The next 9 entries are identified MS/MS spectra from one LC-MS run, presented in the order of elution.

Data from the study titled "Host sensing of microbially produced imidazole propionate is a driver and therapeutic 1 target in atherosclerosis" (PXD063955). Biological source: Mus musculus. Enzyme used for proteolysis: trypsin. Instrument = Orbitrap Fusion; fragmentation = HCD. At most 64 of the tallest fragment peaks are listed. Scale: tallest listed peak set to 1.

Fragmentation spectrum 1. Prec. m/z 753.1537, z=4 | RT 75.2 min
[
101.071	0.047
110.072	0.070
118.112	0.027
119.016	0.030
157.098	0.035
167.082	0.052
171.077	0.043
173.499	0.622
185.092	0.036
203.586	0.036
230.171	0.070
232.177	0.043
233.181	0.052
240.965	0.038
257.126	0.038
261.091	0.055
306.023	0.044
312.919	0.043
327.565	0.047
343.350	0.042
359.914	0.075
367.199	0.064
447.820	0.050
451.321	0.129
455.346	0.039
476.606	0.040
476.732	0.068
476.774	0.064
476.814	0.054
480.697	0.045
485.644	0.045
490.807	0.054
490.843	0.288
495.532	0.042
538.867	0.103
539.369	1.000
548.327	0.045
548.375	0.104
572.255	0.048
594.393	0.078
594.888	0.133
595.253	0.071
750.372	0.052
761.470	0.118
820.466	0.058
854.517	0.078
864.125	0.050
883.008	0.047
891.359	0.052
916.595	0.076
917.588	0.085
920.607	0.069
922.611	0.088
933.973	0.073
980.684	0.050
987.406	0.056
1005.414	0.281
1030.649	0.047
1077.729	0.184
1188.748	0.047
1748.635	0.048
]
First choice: METTHSFGNPSISVSTQQPPK[+304.2071]K[+304.2071]
Match confidence: 0.90
Matched intensity: 51%
Cleavages seen: 9 of 21
Protein: Lipoma-preferred partner homolog (Lpp, Q8BFW7)
Order not fixed by the main ion series: M1-E2, T3-G8, P10-S11, S13-V14, S15-Q18, P20-K21
Fragment ions:
[
101.071	0.047 imm. Q
110.072	0.070 imm. H
118.112	0.027 none
119.016	0.030 none
157.098	0.035 internal PS-CO
167.082	0.052 internal PS-H2O
171.077	0.043 none
173.499	0.622 none
185.092	0.036 internal PS
203.586	0.036 none
230.171	0.070 none
232.177	0.043 none
233.181	0.052 none
240.965	0.038 none
257.126	0.038 internal QQ
261.091	0.055 b2+
306.023	0.044 none
312.919	0.043 none
327.565	0.047 y3+++
343.350	0.042 none
359.914	0.075 y4+++
367.199	0.064 none
447.820	0.050 none
451.321	0.129 y1+
455.346	0.039 none
476.606	0.040 none
476.732	0.068 none
476.774	0.064 none
476.814	0.054 none
480.697	0.045 none
485.644	0.045 none
490.807	0.054 none
490.843	0.288 y3++
495.532	0.042 none
538.867	0.103 none
539.369	1.000 y4++
548.327	0.045 none
548.375	0.104 none
572.255	0.048 none
594.393	0.078 none
594.888	0.133 y5-NH3++
595.253	0.071 b11++
750.372	0.052 none
761.470	0.118 y8++
820.466	0.058 none
854.517	0.078 y10++
864.125	0.050 none
883.008	0.047 none
891.359	0.052 b8+
916.595	0.076 none
917.588	0.085 none
920.607	0.069 none
922.611	0.088 none
933.973	0.073 none
980.684	0.050 y3+
987.406	0.056 b9-H2O+
1005.414	0.281 b9+
1030.649	0.047 none
1077.729	0.184 y4+
1188.748	0.047 none
1748.635	0.048 none
]

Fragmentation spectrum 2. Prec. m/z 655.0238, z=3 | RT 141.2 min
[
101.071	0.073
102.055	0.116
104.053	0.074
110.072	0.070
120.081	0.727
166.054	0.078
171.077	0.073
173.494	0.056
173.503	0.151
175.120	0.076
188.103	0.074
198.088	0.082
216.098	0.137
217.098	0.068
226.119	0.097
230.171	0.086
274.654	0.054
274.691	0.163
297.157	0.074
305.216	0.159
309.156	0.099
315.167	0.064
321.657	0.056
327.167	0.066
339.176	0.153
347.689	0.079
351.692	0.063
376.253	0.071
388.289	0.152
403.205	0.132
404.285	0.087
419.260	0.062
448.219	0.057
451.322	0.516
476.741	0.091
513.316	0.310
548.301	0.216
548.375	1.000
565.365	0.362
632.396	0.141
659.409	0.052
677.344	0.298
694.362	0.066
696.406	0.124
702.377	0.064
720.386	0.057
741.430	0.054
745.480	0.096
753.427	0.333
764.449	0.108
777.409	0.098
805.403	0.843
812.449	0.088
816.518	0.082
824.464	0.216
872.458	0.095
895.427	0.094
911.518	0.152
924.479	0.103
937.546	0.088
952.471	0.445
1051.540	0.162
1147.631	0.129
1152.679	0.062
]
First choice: [+304.2071]-NEEQFVFSEPK[+304.2071] isolated at M+1
Match confidence: 0.99
Matched intensity: 52%
Cleavages seen: 9 of 10
Protein: Maternal embryonic leucine zipper kinase (Melk, Q61846)
Order not fixed by the main ion series: S8-E9
Fragment ions:
[
101.071	0.073 imm. Q
102.055	0.116 imm. E
104.053	0.074 none
110.072	0.070 none
120.081	0.727 imm. F
166.054	0.078 none
171.077	0.073 none
173.494	0.056 none
173.503	0.151 none
175.120	0.076 none
188.103	0.074 none
198.088	0.082 none
216.098	0.137 none
217.098	0.068 none
226.119	0.097 none
230.171	0.086 none
274.654	0.054 none
274.691	0.163 y2++
297.157	0.074 none
305.216	0.159 cleaved tag
309.156	0.099 none
315.167	0.064 none
321.657	0.056 none
327.167	0.066 none
339.176	0.153 none
347.689	0.079 none
351.692	0.063 none
376.253	0.071 none
388.289	0.152 none
403.205	0.132 none
404.285	0.087 none
419.260	0.062 b1+
448.219	0.057 none
451.322	0.516 y1+
476.741	0.091 none
513.316	0.310 none
548.301	0.216 b2+
548.375	1.000 y2+
565.365	0.362 none
632.396	0.141 none
659.409	0.052 y3-H2O+
677.344	0.298 b3+
694.362	0.066 none
696.406	0.124 none
702.377	0.064 none
720.386	0.057 none
741.430	0.054 none
745.480	0.096 none
753.427	0.333 none
764.449	0.108 y4+
777.409	0.098 a4+
805.403	0.843 b4+
812.449	0.088 none
816.518	0.082 none
824.464	0.216 none
872.458	0.095 none
895.427	0.094 none
911.518	0.152 y5+
924.479	0.103 a5+
937.546	0.088 none
952.471	0.445 b5+
1051.540	0.162 b6+
1147.631	0.129 none
1152.679	0.062 none
]

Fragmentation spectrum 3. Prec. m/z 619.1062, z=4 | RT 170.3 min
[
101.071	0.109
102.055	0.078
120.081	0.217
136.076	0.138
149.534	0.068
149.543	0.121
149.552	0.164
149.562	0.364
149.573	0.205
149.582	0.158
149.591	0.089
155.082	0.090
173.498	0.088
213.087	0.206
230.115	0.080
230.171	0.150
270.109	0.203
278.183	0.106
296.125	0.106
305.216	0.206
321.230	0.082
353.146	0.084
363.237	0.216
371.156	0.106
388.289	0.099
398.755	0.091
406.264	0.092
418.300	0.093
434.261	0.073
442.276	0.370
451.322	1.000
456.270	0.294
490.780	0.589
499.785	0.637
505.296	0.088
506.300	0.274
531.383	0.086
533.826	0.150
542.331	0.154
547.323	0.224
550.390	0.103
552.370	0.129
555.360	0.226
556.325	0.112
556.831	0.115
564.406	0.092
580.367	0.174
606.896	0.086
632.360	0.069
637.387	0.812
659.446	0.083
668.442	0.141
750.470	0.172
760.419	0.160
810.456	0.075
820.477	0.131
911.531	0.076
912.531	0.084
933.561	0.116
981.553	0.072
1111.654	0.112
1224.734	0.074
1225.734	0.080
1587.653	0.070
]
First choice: [+304.2071]-HLIGADSLIGPDTQIGEK[+304.2071] isolated at M+1
Match confidence: 0.99
Matched intensity: 61%
Cleavages seen: 13 of 17
Protein: Translation initiation factor eIF2B subunit gamma (Eif2b3, B1AUN2)
Order not fixed by the main ion series: G10-Q14
Fragment ions:
[
101.071	0.109 imm. Q
102.055	0.078 imm. E
120.081	0.217 none
136.076	0.138 none
149.534	0.068 none
149.543	0.121 none
149.552	0.164 none
149.562	0.364 none
149.573	0.205 none
149.582	0.158 none
149.591	0.089 none
155.082	0.090 internal GP
173.498	0.088 none
213.087	0.206 internal PD
230.115	0.080 internal TQ
230.171	0.150 none
270.109	0.203 internal GPD
278.183	0.106 b2++
296.125	0.106 none
305.216	0.206 cleaved tag
321.230	0.082 none
353.146	0.084 none
363.237	0.216 b4++
371.156	0.106 internal GPDT
388.289	0.099 none
398.755	0.091 b5++
406.264	0.092 none
418.300	0.093 none
434.261	0.073 none
442.276	0.370 b1+
451.322	1.000 y1+
456.270	0.294 b6++
490.780	0.589 b7-H2O++
499.785	0.637 b7++
505.296	0.088 none
506.300	0.274 none
531.383	0.086 none
533.826	0.150 none
542.331	0.154 none
547.323	0.224 b8-H2O++
550.390	0.103 none
552.370	0.129 none
555.360	0.226 b2+
556.325	0.112 b8++
556.831	0.115 b8++ isotope
564.406	0.092 none
580.367	0.174 y2+
606.896	0.086 none
632.360	0.069 none
637.387	0.812 y3+
659.446	0.083 none
668.442	0.141 b3+
750.470	0.172 y4+
760.419	0.160 none
810.456	0.075 none
820.477	0.131 none
911.531	0.076 b6+
912.531	0.084 b6+ isotope
933.561	0.116 none
981.553	0.072 none
1111.654	0.112 b8+
1224.734	0.074 b9+
1225.734	0.080 b9+ isotope
1587.653	0.070 none
]

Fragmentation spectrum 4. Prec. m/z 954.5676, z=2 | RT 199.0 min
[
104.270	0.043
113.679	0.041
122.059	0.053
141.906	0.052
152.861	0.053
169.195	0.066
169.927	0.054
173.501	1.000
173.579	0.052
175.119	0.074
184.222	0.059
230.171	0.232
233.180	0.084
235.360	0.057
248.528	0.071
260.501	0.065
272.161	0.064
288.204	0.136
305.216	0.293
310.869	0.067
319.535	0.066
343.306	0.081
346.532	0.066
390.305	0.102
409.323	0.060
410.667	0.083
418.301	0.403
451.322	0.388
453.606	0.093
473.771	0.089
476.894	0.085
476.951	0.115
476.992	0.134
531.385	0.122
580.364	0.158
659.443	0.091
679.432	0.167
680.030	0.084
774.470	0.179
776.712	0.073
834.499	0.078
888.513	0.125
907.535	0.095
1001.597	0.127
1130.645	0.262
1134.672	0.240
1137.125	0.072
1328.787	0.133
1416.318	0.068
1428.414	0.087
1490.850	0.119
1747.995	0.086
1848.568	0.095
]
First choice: [+304.2071]-ILQDGGLQ[+0.9840]VVEK[+304.2071]
Match confidence: 0.99
Matched intensity: 44%
Cleavages seen: 10 of 11
Protein: D-3-phosphoglycerate dehydrogenase (Phgdh, Q61753)
Order not fixed by the main ion series: none
Fragment ions:
[
104.270	0.043 none
113.679	0.041 none
122.059	0.053 none
141.906	0.052 none
152.861	0.053 none
169.195	0.066 none
169.927	0.054 none
173.501	1.000 none
173.579	0.052 none
175.119	0.074 none
184.222	0.059 none
230.171	0.232 none
233.180	0.084 none
235.360	0.057 none
248.528	0.071 none
260.501	0.065 none
272.161	0.064 none
288.204	0.136 none
305.216	0.293 cleaved tag
310.869	0.067 none
319.535	0.066 none
343.306	0.081 none
346.532	0.066 none
390.305	0.102 a1+
409.323	0.060 none
410.667	0.083 none
418.301	0.403 b1+
451.322	0.388 y1+
453.606	0.093 none
473.771	0.089 none
476.894	0.085 none
476.951	0.115 none
476.992	0.134 none
531.385	0.122 b2+
580.364	0.158 y2+
659.443	0.091 b3+
679.432	0.167 y3+
680.030	0.084 none
774.470	0.179 b4+
776.712	0.073 none
834.499	0.078 none
888.513	0.125 b6+
907.535	0.095 y5+
1001.597	0.127 b7+
1130.645	0.262 b8+
1134.672	0.240 y8+
1137.125	0.072 none
1328.787	0.133 b10+
1416.318	0.068 none
1428.414	0.087 none
1490.850	0.119 y11+
1747.995	0.086 none
1848.568	0.095 none
]

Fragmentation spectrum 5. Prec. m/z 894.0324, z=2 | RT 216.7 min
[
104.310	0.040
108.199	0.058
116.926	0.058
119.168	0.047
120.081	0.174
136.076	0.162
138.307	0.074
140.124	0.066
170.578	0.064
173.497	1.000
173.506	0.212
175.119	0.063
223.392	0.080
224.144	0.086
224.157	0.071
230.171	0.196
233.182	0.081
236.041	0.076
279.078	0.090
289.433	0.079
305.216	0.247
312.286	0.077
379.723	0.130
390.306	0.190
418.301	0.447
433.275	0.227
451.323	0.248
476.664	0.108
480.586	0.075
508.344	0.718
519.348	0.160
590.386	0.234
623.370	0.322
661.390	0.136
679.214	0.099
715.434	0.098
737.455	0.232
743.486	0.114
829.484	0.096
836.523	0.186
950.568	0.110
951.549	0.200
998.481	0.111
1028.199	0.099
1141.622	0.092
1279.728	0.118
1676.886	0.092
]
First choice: [+304.2071]-LTAFVNTLN[+0.9840]GK[+304.2071]
Match confidence: 0.99
Matched intensity: 46%
Cleavages seen: 9 of 10
Protein: 26S proteasome non-ATPase regulatory subunit 4 (Psmd4, O35226)
Order not fixed by the main ion series: T7-L8
Fragment ions:
[
104.310	0.040 none
108.199	0.058 none
116.926	0.058 none
119.168	0.047 none
120.081	0.174 imm. F
136.076	0.162 none
138.307	0.074 none
140.124	0.066 none
170.578	0.064 none
173.497	1.000 none
173.506	0.212 none
175.119	0.063 none
223.392	0.080 none
224.144	0.086 none
224.157	0.071 none
230.171	0.196 none
233.182	0.081 none
236.041	0.076 none
279.078	0.090 none
289.433	0.079 none
305.216	0.247 cleaved tag
312.286	0.077 none
379.723	0.130 none
390.306	0.190 a1+
418.301	0.447 b1+
433.275	0.227 none
451.323	0.248 y1+
476.664	0.108 none
480.586	0.075 none
508.344	0.718 y2+
519.348	0.160 b2+
590.386	0.234 b3+
623.370	0.322 y3+
661.390	0.136 none
679.214	0.099 none
715.434	0.098 none
737.455	0.232 b4+
743.486	0.114 none
829.484	0.096 none
836.523	0.186 b5+
950.568	0.110 b6+
951.549	0.200 y6+
998.481	0.111 none
1028.199	0.099 none
1141.622	0.092 none
1279.728	0.118 b9+
1676.886	0.092 none
]

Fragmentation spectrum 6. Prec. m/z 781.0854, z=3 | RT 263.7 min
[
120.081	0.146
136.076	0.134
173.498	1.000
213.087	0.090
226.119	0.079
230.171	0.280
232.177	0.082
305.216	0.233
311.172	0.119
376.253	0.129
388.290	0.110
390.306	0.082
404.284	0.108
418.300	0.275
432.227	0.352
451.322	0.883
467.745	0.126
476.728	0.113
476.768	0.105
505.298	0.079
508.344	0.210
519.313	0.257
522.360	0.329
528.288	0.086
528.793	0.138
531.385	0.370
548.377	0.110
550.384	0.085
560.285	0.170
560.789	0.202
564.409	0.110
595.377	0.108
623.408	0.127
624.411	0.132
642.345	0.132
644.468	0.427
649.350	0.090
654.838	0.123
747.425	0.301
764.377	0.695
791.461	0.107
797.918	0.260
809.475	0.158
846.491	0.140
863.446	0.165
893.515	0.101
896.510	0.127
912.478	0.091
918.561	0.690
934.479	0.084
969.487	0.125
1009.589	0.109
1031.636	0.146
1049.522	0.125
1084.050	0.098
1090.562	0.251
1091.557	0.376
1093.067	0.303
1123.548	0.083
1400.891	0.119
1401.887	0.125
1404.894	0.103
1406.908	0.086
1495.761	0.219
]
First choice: [+304.2071]-VDIDVPDLDIEGPEGK[+304.2071] plus a sodium ion in place of a proton (+21.982 Da), site not determined
Match confidence: 0.90
Protein: AHNAK nucleoprotein (Ahnak, E9Q616)
Fragment ions:
[
120.081	0.146 none
136.076	0.134 none
173.498	1.000 none
213.087	0.090 none
226.119	0.079 none
230.171	0.280 none
232.177	0.082 none
305.216	0.233 cleaved tag
311.172	0.119 none
376.253	0.129 none
388.290	0.110 none
390.306	0.082 none
404.284	0.108 b1+
418.300	0.275 none
432.227	0.352 none
451.322	0.883 y1+
467.745	0.126 none
476.728	0.113 none
476.768	0.105 none
505.298	0.079 none
508.344	0.210 y2+
519.313	0.257 b2+
522.360	0.329 none
528.288	0.086 none
528.793	0.138 none
531.385	0.370 none
548.377	0.110 none
550.384	0.085 none
560.285	0.170 none
560.789	0.202 none
564.409	0.110 none
595.377	0.108 none
623.408	0.127 none
624.411	0.132 none
642.345	0.132 y9++
644.468	0.427 none
649.350	0.090 none
654.838	0.123 none
747.425	0.301 b4+
764.377	0.695 none
791.461	0.107 y5+
797.918	0.260 y12++
809.475	0.158 none
846.491	0.140 b5+
863.446	0.165 none
893.515	0.101 none
896.510	0.127 none
912.478	0.091 none
918.561	0.690 none
934.479	0.084 none
969.487	0.125 y15++
1009.589	0.109 none
1031.636	0.146 none
1049.522	0.125 none
1084.050	0.098 none
1090.562	0.251 none
1091.557	0.376 none
1093.067	0.303 none
1123.548	0.083 none
1400.891	0.119 none
1401.887	0.125 none
1404.894	0.103 none
1406.908	0.086 none
1495.761	0.219 y11+
]

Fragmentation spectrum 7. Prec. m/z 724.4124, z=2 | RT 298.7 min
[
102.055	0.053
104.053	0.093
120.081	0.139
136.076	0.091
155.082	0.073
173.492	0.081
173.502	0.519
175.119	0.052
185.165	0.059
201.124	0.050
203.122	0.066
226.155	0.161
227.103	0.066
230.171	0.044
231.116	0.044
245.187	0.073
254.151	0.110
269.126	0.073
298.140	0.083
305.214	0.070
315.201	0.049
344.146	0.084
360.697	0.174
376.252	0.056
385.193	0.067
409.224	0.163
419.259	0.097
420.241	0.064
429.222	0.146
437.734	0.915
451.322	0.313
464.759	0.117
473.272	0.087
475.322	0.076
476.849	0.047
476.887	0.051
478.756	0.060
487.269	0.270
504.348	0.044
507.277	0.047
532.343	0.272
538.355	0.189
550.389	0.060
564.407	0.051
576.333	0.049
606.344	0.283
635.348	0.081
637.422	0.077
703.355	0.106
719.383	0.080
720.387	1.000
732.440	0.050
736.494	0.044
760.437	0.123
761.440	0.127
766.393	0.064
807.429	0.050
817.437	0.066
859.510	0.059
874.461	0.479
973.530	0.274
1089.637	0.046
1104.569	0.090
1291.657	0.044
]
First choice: [+304.2071]-DSVNPGVMVLL
Match confidence: 0.99
Matched intensity: 33%
Cleavages seen: 9 of 10
Protein: Mitochondrial adenyl nucleotide antiporter SLC25A24 (Slc25a24, Q8BMD8)
Order not fixed by the main ion series: none
Fragment ions:
[
102.055	0.053 none
104.053	0.093 imm. M
120.081	0.139 none
136.076	0.091 none
155.082	0.073 none
173.492	0.081 none
173.502	0.519 none
175.119	0.052 none
185.165	0.059 none
201.124	0.050 none
203.122	0.066 none
226.155	0.161 none
227.103	0.066 none
230.171	0.044 none
231.116	0.044 none
245.187	0.073 y2+
254.151	0.110 internal PGV
269.126	0.073 internal NPG
298.140	0.083 none
305.214	0.070 cleaved tag
315.201	0.049 none
344.146	0.084 none
360.697	0.174 none
376.252	0.056 none
385.193	0.067 internal PGVM
409.224	0.163 none
419.259	0.097 none
420.241	0.064 b1+
429.222	0.146 none
437.734	0.915 none
451.322	0.313 none
464.759	0.117 none
473.272	0.087 none
475.322	0.076 none
476.849	0.047 none
476.887	0.051 none
478.756	0.060 none
487.269	0.270 none
504.348	0.044 none
507.277	0.047 b2+
532.343	0.272 none
538.355	0.189 none
550.389	0.060 none
564.407	0.051 none
576.333	0.049 none
606.344	0.283 b3+
635.348	0.081 none
637.422	0.077 none
703.355	0.106 b4-NH3+
719.383	0.080 none
720.387	1.000 b4+
732.440	0.050 none
736.494	0.044 none
760.437	0.123 none
761.440	0.127 none
766.393	0.064 none
807.429	0.050 none
817.437	0.066 b5+
859.510	0.059 none
874.461	0.479 b6+
973.530	0.274 b7+
1089.637	0.046 none
1104.569	0.090 b8+
1291.657	0.044 none
]

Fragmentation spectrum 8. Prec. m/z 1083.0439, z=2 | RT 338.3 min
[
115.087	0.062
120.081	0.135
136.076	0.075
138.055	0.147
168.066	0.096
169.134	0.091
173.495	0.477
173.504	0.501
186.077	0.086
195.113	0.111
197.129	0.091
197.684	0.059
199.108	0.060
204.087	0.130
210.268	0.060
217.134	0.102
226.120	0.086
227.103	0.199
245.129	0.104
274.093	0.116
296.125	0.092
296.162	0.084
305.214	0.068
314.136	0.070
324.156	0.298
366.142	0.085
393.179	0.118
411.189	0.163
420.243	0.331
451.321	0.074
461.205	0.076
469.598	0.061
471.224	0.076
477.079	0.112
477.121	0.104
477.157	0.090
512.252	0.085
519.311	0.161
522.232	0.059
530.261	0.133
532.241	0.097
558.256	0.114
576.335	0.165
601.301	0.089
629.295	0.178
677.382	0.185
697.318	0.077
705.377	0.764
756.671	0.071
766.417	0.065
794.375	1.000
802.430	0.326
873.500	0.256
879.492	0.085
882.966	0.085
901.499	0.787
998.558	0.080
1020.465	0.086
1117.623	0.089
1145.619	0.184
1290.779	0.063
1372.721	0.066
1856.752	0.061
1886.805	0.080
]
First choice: [+304.2071]-DVGEPVPFPEPPESFAF
Match confidence: 0.99
Matched intensity: 65%
Cleavages seen: 11 of 16
Protein: Leucine-rich PPR motif-containing protein, mitochondrial (Lrpprc, Q6PB66)
Order not fixed by the main ion series: P9-E10, P12-E13, S14-F17
Fragment ions:
[
115.087	0.062 none
120.081	0.135 imm. F
136.076	0.075 none
138.055	0.147 none
168.066	0.096 none
169.134	0.091 internal PV-CO
173.495	0.477 none
173.504	0.501 none
186.077	0.086 none
195.113	0.111 internal PP
197.129	0.091 internal PV
197.684	0.059 none
199.108	0.060 internal EP-CO
204.087	0.130 none
210.268	0.060 none
217.134	0.102 internal PF-CO
226.120	0.086 none
227.103	0.199 internal EP
245.129	0.104 internal PF
274.093	0.116 none
296.125	0.092 internal PES-H2O
296.162	0.084 none
305.214	0.068 cleaved tag
314.136	0.070 internal PES
324.156	0.298 internal PEP
366.142	0.085 none
393.179	0.118 none
411.189	0.163 internal PPES
420.243	0.331 b1+
451.321	0.074 none
461.205	0.076 internal PESF
469.598	0.061 none
471.224	0.076 y4+
477.079	0.112 none
477.121	0.104 none
477.157	0.090 none
512.252	0.085 none
519.311	0.161 b2+
522.232	0.059 none
530.261	0.133 none
532.241	0.097 internal PESFA
558.256	0.114 internal PPESF
576.335	0.165 b3+
601.301	0.089 none
629.295	0.178 internal PPESFA
677.382	0.185 a4+
697.318	0.077 y6+
705.377	0.764 b4+
756.671	0.071 none
766.417	0.065 none
794.375	1.000 y7+
802.430	0.326 b5+
873.500	0.256 a6+
879.492	0.085 none
882.966	0.085 none
901.499	0.787 b6+
998.558	0.080 b7+
1020.465	0.086 y9+
1117.623	0.089 a8+
1145.619	0.184 b8+
1290.779	0.063 none
1372.721	0.066 none
1856.752	0.061 none
1886.805	0.080 none
]

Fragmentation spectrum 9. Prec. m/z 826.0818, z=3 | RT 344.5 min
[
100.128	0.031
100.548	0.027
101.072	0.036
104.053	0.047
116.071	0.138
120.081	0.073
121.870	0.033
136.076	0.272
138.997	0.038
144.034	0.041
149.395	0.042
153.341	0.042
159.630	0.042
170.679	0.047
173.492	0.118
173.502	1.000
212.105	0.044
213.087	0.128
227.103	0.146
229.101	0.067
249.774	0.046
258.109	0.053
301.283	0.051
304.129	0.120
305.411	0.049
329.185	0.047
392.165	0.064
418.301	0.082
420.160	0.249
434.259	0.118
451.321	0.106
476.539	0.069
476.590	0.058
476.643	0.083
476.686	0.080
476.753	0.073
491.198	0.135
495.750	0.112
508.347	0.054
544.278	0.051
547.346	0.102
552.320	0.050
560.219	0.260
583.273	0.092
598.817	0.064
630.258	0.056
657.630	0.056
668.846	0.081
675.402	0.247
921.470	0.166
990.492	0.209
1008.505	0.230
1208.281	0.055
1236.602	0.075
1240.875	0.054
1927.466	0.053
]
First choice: [+304.2071]-EIQMDSPMLLSDLPDLQEP isolated at M+1
Match confidence: 0.90
Matched intensity: 27%
Cleavages seen: 7 of 18
Protein: Mitogen-activated protein kinase 7 (Mapk7, Q9WVS8)
Order not fixed by the main ion series: M4-D5, P7-M8, L9-E18
Fragment ions:
[
100.128	0.031 none
100.548	0.027 none
101.072	0.036 imm. Q
104.053	0.047 imm. M
116.071	0.138 y1+
120.081	0.073 none
121.870	0.033 none
136.076	0.272 none
138.997	0.038 none
144.034	0.041 none
149.395	0.042 none
153.341	0.042 none
159.630	0.042 none
170.679	0.047 none
173.492	0.118 none
173.502	1.000 none
212.105	0.044 none
213.087	0.128 none
227.103	0.146 y2-H2O+
229.101	0.067 none
249.774	0.046 none
258.109	0.053 none
301.283	0.051 none
304.129	0.120 none
305.411	0.049 none
329.185	0.047 none
392.165	0.064 none
418.301	0.082 none
420.160	0.249 none
434.259	0.118 b1+
451.321	0.106 none
476.539	0.069 none
476.590	0.058 none
476.643	0.083 none
476.686	0.080 none
476.753	0.073 none
491.198	0.135 none
495.750	0.112 none
508.347	0.054 none
544.278	0.051 none
547.346	0.102 b2+
552.320	0.050 none
560.219	0.260 none
583.273	0.092 y5-H2O+
598.817	0.064 none
630.258	0.056 none
657.630	0.056 none
668.846	0.081 none
675.402	0.247 b3+
921.470	0.166 b5+
990.492	0.209 b6-H2O+
1008.505	0.230 b6+
1208.281	0.055 none
1236.602	0.075 b8+
1240.875	0.054 none
1927.466	0.053 none
]